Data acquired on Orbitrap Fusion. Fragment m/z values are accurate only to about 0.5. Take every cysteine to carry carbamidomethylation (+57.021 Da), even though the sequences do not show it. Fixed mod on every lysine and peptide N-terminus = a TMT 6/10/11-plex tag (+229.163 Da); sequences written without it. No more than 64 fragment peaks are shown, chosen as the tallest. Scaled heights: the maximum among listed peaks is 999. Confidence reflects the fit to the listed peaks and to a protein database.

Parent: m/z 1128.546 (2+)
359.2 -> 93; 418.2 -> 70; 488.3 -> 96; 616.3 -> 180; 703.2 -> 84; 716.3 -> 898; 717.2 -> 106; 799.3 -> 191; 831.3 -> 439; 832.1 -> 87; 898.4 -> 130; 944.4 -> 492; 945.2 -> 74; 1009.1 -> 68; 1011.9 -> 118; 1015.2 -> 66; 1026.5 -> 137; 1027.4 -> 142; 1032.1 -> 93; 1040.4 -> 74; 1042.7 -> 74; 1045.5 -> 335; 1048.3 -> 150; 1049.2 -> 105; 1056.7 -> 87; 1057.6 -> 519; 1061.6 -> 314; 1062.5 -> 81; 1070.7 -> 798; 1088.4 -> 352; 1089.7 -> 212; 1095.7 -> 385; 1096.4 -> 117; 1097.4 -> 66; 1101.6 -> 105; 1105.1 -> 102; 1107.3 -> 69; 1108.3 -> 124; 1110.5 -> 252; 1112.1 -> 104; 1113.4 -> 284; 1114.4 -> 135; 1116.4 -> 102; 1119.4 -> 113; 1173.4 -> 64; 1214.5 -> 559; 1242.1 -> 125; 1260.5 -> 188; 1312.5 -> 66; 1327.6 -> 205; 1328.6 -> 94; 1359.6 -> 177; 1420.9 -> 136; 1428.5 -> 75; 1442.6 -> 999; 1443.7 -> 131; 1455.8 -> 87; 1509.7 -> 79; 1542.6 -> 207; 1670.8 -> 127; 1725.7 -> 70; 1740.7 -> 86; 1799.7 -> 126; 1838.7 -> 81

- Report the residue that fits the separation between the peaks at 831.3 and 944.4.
  The distance between the peaks is 113.1, which fits the residue mass of leucine or isoleucine (L/I), 113.1.

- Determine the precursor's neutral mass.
  That works out to 2255.077 Da: (m/z − 1.00728) × 2.

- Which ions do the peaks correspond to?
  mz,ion
418.2,y3
716.3,y6
1312.5,y11
359.2,b1
488.3,b2
616.3,b3
703.2,b4
831.3,b5
944.4,b6
1045.5,b7
1260.5,b9
1359.6,b10
1725.7,b13
1838.7,b14
799.3,y7-H3PO4
898.4,y8-H3PO4
1026.5,y9-H3PO4
1107.3,y9-NH3
1113.4,y10-H3PO4
1214.5,y11-H3PO4
1327.6,y12-H3PO4
1455.8,y13-H3PO4
1542.6,y14-H3PO4
1670.8,y15-H3PO4
1799.7,y16-H3PO4
1027.4,b7-H2O
1442.6,b11-H3PO4
1740.7,b14-H3PO4
1119.4,precursor-H2O++
717.2,y6 M+1
832.1,b5 M+1
1114.4,y10-H3PO4 M+1
1328.6,y12-H3PO4 M+1
1443.7,b11-H3PO4 M+1

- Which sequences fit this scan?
  1. EEQSQITSQVT(+79.97)GQIGWR (99%)

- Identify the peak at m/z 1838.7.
  Assignment for m/z 1838.7: b14, i.e. the first 14 residues (EEQSQITSQVTGQI), charge 1+.

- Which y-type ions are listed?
  y3, y6 and y11.

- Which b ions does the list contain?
  b1, b2, b3, b4, b5, b6, b7, b9, b10, b13 and b14.